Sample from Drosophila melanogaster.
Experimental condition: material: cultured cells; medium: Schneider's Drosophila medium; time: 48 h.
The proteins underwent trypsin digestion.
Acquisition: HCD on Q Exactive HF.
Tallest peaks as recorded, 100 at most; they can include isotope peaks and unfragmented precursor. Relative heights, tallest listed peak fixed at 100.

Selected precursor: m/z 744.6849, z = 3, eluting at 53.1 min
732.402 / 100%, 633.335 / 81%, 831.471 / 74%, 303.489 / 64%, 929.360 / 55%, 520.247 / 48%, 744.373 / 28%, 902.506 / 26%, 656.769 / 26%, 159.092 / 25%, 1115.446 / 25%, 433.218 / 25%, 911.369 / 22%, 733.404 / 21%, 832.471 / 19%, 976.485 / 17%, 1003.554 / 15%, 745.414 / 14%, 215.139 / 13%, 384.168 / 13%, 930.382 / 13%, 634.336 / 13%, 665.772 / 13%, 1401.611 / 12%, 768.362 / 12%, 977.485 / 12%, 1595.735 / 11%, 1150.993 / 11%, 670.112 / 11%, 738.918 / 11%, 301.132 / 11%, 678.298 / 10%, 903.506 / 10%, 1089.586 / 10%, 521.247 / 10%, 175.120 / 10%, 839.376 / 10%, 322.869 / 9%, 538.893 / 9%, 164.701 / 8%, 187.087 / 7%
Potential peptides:
1) DM[+15.9949]EHGETIWNTAVVISNSGR, secure, 99%
Chemical formula: C93H146N28O34S
Precursor error: +2.3 ppm
Explained intensity: 68%
Cleavages seen: 10 of 19
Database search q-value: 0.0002
Protein: Beta-ureidopropionase (pyd3, Q6NP10)
Organism: Drosophila melanogaster
Fragment annotation:
| m/z | ion |
|---|---|
| 175.120 | y(1) |
| 433.218 | y(4) |
| 520.247 | y(5) |
| 633.335 | y(6) |
| 732.402 | y(7) |
| 831.471 | y(8) |
| 902.506 | y(9) |
| 1003.554 | y(10) |
| 929.360 | b(8) |
| 1115.446 | b(9) |
| 665.772 | b(11)^2 |
| 976.485 | y(18)-H2O^2 |
| 656.769 | b(11)-H2O^2 |
| 215.139 | internal TI |
| 301.132 | internal WN |
| 159.092 | Imm-W |
| 521.247 | y(5) iso1 |
| 634.336 | y(6) iso1 |
| 733.404 | y(7) iso1 |
| 832.471 | y(8) iso1 |
| 903.506 | y(9) iso1 |